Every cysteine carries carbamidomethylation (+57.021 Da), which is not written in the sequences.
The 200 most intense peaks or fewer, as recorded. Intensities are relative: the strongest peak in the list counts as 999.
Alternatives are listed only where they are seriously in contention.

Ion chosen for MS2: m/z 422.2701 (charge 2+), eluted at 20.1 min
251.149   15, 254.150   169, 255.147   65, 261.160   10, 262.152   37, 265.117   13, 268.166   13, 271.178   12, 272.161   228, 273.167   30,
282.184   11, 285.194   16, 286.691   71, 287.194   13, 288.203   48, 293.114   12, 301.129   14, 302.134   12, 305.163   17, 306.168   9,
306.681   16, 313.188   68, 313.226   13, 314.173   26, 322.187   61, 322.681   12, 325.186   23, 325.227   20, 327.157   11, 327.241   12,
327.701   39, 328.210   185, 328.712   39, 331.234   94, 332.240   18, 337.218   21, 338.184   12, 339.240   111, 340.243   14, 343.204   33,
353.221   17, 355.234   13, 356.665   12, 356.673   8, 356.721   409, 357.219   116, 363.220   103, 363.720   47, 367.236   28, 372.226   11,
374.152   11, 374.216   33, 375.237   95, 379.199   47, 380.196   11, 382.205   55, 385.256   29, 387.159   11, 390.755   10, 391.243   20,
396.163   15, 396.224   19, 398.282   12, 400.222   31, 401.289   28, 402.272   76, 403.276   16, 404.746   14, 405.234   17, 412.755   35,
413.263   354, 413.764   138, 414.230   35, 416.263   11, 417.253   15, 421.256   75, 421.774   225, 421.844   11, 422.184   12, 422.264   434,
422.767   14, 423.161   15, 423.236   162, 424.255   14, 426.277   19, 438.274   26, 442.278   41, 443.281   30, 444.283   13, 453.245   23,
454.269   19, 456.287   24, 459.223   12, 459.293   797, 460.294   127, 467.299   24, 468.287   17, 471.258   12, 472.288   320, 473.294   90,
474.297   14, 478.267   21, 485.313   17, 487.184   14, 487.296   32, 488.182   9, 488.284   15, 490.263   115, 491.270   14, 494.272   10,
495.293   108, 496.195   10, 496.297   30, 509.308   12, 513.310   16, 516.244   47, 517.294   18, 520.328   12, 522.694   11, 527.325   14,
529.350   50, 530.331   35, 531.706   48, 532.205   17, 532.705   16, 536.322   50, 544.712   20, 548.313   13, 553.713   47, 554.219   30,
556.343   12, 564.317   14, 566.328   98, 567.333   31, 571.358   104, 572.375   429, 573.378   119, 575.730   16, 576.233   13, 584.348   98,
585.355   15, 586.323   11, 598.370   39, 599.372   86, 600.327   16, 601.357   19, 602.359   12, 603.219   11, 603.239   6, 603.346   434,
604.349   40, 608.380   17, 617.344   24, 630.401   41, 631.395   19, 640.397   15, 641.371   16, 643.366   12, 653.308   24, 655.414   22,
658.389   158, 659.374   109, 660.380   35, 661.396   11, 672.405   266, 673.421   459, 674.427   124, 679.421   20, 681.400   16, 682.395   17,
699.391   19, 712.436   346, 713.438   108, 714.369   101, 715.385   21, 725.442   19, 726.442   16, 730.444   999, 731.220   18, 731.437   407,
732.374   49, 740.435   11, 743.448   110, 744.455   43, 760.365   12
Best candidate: LGTLGALAK (secure)
Modifications: none
Calculated monoisotopic mass: 842.5226 Da
Precursor error: +3.7 ppm
Matched intensity: 48%
Backbone bonds with an ion: 6 of 8
From protein: RNA methyltransferase, TrmH family (MXAN_2082, Q1DAL2)
Protein positions: 177-185
Residues whose order the peaks leave open: L7-K9
Fragment ions: [(331.234, "y(3) +LAK"), (402.272, "y(4) +A"), (459.293, "y(5) +G"), (572.375, "y(6) +L"), (286.691, "y(6)^2"), (673.421, "y(7) +T"), (337.218, "y(7)^2"), (730.444, "y(8) +G"), (272.161, "b(3) +LGT"), (513.310, "b(6) +LGA"), (313.226, "y(3)-H2O"), (655.414, "y(7)-H2O"), (328.210, "y(7)-H2O^2"), (712.436, "y(8)-H2O"), (356.721, "y(8)-H2O^2"), (254.150, "b(3)-H2O"), (367.236, "b(4)-H2O"), (424.255, "b(5)-H2O"), (495.293, "b(6)-H2O"), (608.380, "b(7)-H2O"), (679.421, "b(8)-H2O"), (413.263, "prec-H2O^2"), (313.188, "int GALA"), (355.234, "int LGAL"), (273.167, "b(3) iso1"), (287.194, "y(6)^2 iso1"), (328.712, "y(7)-H2O^2 iso1"), (332.240, "y(3) iso1"), (357.219, "y(8)-H2O^2 iso1"), (403.276, "y(4) iso1"), (413.764, "prec-H2O^2 iso1"), (460.294, "y(5) iso1"), (496.297, "b(6)-H2O iso1"), (573.378, "y(6) iso1"), (674.427, "y(7) iso1"), (713.438, "y(8)-H2O iso1")]
Apparently also in the isolation window: NLKLDPPLAQR [z=3] - y(3) 374.216, y(4) 487.296, y(5) 584.348, y(6) 681.400

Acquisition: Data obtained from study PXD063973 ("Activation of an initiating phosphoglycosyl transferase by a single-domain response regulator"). Material from Myxococcus xanthus DK 1622 was analysed. Sample details: strain: DK1622 background; material: cells. Digestion enzyme: trypsin. Fragmentation by HCD; spectra measured on Orbitrap Exploris 480.